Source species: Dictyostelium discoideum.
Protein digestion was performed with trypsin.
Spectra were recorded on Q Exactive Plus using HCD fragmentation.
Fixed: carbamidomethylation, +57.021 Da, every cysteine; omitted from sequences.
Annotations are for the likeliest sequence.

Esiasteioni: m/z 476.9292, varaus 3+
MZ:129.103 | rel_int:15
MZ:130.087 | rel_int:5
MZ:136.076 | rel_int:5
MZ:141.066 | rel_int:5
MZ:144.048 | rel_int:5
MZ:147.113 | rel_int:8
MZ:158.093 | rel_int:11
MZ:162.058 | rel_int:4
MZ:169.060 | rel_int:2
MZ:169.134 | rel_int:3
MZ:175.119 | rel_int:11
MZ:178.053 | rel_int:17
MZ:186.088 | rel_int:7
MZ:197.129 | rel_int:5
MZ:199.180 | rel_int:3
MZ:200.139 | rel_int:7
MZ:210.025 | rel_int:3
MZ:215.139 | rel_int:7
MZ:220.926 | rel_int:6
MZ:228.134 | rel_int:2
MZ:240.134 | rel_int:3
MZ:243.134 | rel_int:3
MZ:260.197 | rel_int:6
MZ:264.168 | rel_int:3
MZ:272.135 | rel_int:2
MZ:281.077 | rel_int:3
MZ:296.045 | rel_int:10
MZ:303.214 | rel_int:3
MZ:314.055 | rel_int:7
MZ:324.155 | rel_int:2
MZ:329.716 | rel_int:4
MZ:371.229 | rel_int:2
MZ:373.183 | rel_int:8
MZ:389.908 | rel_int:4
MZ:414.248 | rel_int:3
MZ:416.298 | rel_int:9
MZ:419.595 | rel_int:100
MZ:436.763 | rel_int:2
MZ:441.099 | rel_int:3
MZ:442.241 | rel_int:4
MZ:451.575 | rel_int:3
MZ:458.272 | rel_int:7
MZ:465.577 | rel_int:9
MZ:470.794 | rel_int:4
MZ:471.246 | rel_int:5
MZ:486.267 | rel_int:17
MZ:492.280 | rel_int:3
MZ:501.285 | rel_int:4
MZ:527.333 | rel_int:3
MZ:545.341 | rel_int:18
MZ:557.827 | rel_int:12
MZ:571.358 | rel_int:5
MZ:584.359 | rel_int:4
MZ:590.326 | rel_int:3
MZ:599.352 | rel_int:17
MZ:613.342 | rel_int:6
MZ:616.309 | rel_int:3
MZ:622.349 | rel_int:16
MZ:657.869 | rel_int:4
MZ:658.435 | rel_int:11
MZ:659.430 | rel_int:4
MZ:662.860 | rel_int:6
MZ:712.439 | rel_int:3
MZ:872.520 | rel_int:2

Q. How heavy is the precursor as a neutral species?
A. That works out to 1427.766 Da: (m/z − 1.00728) × 3.

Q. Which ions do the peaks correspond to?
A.
ion	m/z
y1	147.113
y2	260.197
y7	872.520
y7 2+	436.763
y8 2+	501.285
y9 2+	557.827
y10 2+	622.349
y11 2+	657.869
b2	186.088
y1-H2O	129.103
y1-NH3	130.087
y3-H2O	371.229
y8-H2O 2+	492.280
y10-H2O 2+	613.342
b2-NH3	169.060
a2	158.093

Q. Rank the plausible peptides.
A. NAELENIQKEIK
Confidence: confident
Close rivals: none close

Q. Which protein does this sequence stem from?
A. Uncharacterized protein DDB_G0290685 (DDB_G0290685, Q54G14), residues 220 to 231.

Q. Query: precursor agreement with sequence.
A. Against the calculated m/z of 476.9279, the error is +2.6 ppm.

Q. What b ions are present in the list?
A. b2.